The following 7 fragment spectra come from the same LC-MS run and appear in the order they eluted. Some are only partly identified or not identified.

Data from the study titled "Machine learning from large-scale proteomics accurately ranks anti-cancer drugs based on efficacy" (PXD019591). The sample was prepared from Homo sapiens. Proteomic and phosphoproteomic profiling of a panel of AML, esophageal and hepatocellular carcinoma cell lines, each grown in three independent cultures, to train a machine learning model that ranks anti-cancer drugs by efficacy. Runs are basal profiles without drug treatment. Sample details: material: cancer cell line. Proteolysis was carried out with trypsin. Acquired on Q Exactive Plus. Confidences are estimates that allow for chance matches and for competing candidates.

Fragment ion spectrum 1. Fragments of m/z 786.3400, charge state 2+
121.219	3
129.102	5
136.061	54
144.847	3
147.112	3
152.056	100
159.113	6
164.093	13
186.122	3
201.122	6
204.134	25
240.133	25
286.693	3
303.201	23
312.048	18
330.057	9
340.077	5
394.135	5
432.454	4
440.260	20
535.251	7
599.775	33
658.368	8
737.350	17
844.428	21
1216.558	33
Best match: ASVES[+79.9663]SSGEAFHVGK
Reliability: very low
Also possible: ASVESSS[+79.9663]GEAFHVGK [very low]; ASVESS[+79.9663]SGEAFHVGK [very low]; AS[+79.9663]VESSSGEAFHVGK [very low]
Annotation for the first candidate: 129.102 [y1-H2O+]; 147.112 [y1+]; 186.122 [y2-H2O+]; 204.134 [y2+]; 240.133 [b3-H2O+]; 303.201 [y3+]; 440.260 [y4+]; 658.368 [y6+]; 737.350 [precursor-H3PO4++]; 844.428 [y8+]; 1216.558 [y12-H3PO4+]

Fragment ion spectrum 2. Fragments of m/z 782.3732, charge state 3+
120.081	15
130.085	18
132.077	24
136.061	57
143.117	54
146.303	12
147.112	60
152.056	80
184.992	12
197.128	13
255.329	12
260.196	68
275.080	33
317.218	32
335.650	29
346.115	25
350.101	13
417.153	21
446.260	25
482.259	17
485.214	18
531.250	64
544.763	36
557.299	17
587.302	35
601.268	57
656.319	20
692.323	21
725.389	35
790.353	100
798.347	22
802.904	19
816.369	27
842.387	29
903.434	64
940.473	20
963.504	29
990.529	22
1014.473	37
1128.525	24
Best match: NC[+57.0215]AALASQIAAEQNLDNDEGLK
Reliability: very high
Also possible: -
Annotation: 130.085 [y1-NH3+]; 147.112 [y1+]; 260.196 [y2+]; 275.080 [b2+]; 317.218 [y3+]; 346.115 [b3+]; 417.153 [b4+]; 446.260 [y4+]; 601.268 [b6+]; 790.353 [y7+]; 798.347 [b8-H2O+]; 816.369 [b8+]; 903.434 [y8+]; 1128.525 [y10-NH3+]

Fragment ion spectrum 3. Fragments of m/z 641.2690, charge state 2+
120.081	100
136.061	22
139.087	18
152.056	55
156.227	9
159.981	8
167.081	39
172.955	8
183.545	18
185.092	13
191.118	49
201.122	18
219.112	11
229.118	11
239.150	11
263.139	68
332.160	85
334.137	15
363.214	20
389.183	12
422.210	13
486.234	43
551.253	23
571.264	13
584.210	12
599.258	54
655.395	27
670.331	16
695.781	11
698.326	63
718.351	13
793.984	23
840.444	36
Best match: FADQHVPGS[+79.9663]PF
Reliability: very high
Also possible: -
Annotation: 120.081 [imm(F)]; 191.118 [a2+]; 219.112 [b2+]; 263.139 [y2+]; 332.160 [y3-H3PO4+]; 334.137 [b3+]; 389.183 [y4-H3PO4+]; 486.234 [y5-H3PO4+]; 571.264 [a5+]; 584.210 [y5+]; 599.258 [b5+]; 670.331 [a6+]; 698.326 [b6+]

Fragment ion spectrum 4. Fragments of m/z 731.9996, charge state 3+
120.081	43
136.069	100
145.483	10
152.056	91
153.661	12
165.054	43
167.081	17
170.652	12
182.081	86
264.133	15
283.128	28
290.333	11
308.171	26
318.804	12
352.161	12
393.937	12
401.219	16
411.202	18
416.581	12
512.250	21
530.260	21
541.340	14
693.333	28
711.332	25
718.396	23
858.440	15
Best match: LGHPEALSAGTGS[+79.9663]PQPPSFTY
Reliability: moderate
Also possible: LGHPEALS[+79.9663]AGTGSPQPPSFTY [very low]
Annotation for the first candidate: 120.081 [imm(F)]; 182.081 [y1+]; 283.128 [y2+]; 308.171 [b3+]; 530.260 [int. PPSFT]; 711.332 [y6+]; 858.440 [b9-H2O+]

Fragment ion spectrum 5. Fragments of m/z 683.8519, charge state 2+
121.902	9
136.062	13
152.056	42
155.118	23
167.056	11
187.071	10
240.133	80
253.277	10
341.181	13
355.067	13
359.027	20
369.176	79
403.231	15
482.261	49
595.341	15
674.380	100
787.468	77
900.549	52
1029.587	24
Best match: S[+79.9663]LGELIGTLNAAK
Reliability: high
Also possible: -
Annotation: 187.071 [int. GE]; 240.133 [b3-H3PO4+]; 369.176 [b4-H3PO4+]; 403.231 [y4+]; 482.261 [b5-H3PO4+]; 595.341 [b6-H3PO4+]; 674.380 [y7+]; 787.468 [y8+]; 900.549 [y9+]; 1029.587 [y10+]

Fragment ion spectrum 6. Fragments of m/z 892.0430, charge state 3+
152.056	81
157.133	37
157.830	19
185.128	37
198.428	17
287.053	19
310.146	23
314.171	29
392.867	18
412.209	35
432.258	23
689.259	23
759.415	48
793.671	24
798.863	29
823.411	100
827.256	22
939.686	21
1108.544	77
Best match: ALEY[+79.9663]SN[+0.9840]GIFDC[+57.0215]QSPTSPFM[+15.9949]GSLR
Reliability: low
Also possible: -
Annotation: 157.133 [a2+]; 185.128 [b2+]; 314.171 [b3+]; 412.209 [y7++]; 432.258 [y4+]; 759.415 [y7-CH4SO+]; 823.411 [y7+]; 1108.544 [y10+]

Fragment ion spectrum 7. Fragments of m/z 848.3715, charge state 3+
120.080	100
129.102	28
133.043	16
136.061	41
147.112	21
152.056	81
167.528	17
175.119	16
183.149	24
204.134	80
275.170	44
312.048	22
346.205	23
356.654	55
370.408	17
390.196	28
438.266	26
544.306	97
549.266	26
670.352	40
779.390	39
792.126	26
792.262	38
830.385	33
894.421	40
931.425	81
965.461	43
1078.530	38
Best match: PIGPDDAIDALSSDFTC[+57.0215]GS[+79.9663]PTAAGK
Reliability: very high
Also possible: -
Annotation: 120.080 [imm(F)]; 129.102 [y1-H2O+]; 133.043 [imm(C(cam))]; 147.112 [y1+]; 183.149 [a2+]; 204.134 [y2+]; 275.170 [y3+]; 346.205 [y4+]; 544.306 [y6+]; 670.352 [y8-H3PO4+]; 779.390 [b8+]; 830.385 [y9-H3PO4+]; 894.421 [b9+]; 931.425 [y10-H3PO4+]; 965.461 [b10+]; 1078.530 [b11+]